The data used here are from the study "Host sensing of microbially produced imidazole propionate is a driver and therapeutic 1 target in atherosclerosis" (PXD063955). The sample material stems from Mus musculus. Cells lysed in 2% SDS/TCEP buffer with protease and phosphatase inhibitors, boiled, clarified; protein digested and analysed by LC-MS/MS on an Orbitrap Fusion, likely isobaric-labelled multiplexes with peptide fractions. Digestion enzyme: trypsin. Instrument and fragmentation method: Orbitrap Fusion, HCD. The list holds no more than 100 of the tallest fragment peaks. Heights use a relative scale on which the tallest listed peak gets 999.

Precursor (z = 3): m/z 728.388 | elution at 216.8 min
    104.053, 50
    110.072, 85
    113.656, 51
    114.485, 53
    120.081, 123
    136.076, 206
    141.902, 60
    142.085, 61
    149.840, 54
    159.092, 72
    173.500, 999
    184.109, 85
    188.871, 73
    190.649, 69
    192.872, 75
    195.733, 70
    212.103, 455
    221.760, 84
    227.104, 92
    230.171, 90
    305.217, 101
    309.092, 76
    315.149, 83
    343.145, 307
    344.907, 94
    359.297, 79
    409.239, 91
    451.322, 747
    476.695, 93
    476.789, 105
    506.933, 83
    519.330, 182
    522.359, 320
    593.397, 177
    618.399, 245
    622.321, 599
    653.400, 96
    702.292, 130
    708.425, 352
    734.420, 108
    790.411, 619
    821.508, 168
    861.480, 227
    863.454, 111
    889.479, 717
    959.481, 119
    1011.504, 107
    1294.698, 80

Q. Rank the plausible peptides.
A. (tmtpro)-AMDPAVPNMMIDAAK(tmtpro)
Probability: 0.99
Alternatives: none in contention

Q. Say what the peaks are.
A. y1 = 451.322; y2 = 522.359; y3 = 593.397; y4 = 708.425; y5 = 821.508; y9 = 1294.698; b3 = 622.321; b5 = 790.411; b6 = 889.479; a6 = 861.480; int. PN-CO = 184.109; int. PN = 212.103; int. PNM = 343.145; imm(M) = 104.053; intact tag = 305.217